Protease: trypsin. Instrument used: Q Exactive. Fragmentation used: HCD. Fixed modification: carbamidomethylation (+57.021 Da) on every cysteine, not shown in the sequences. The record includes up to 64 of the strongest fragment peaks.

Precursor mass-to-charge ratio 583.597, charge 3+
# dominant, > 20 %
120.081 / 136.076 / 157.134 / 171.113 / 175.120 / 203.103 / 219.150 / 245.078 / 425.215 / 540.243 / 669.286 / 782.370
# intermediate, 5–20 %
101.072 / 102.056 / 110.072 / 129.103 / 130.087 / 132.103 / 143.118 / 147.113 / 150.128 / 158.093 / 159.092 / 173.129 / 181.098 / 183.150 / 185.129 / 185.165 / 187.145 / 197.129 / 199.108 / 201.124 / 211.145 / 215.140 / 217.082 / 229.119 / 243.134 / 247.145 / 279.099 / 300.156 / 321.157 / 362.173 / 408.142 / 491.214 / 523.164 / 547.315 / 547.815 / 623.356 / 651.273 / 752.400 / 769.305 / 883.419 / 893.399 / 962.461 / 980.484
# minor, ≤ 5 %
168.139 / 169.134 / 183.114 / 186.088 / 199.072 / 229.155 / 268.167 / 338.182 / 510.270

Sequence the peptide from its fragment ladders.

Precursor neutral mass is 1747.769 Da (m/z 583.597, charge state 3+).

We read the y series from the C-terminus, starting from water plus a proton (19.018):
y1 175.120: +156.102 = R
y2 338.182: +163.062 = Y
y3 425.215: +87.033 = S
y4 540.243: +115.028 = D
y5 669.286: +129.043 = E
y6 782.370: +113.084 = L/I
y7 883.419: +101.049 = T
MH+ exceeds the last y ion by 865.36, corresponding to unidentified residues

b ions: N-terminus first, starting mass one proton (1.007):
b2 247.145: +246.138 = a gap that could be F + V
b3 362.173: +115.028 = D
b4 491.214: +129.041 = E
b6 769.305: +278.091 = a gap that could be D + Y, or F + M, or M + M(+15.99)

The complement of y 883.419 lies 97.06 from b 769.305: P

These steps get as far as [246.138]DE[278.091]PTLEDSYR, leaving the gaps open. L = Leu or Ile.

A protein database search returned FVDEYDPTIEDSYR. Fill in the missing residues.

246.138 = FV (calculated 246.137)
278.091 = YD (calculated 278.090)
Peptide mass: 1747.758 Da (calculated).

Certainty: 99%
Interpreted peaks: 102.056 [E immonium] | 120.081 [F immonium] | 136.076 [Y immonium] | 158.093 [y_1-NH3] | 171.113 [int. PT-CO] | 175.120 [y_1] | 181.098 [int. PT-H2O] | 187.145 [int. TI-CO] | 197.129 [int. TI-H2O] | 199.108 [int. PT] | 215.140 [int. TI] | 217.082 [int. DE-CO] | 219.150 [a_2] | 243.134 [int. IE] | 245.078 [int. DE] | 247.145 [b_2] | 279.099 [int. YD] | 321.157 [y_2-NH3] | 338.182 [y_2] | 362.173 [b_3] | 408.142 [int. DEY] | 425.215 [y_3] | 491.214 [b_4] | 540.243 [y_4] | 651.273 [y_5-H2O] | 669.286 [y_5] | 769.305 [b_6] | 782.370 [y_6] | 883.419 [y_7] | 962.461 [y_8-H2O]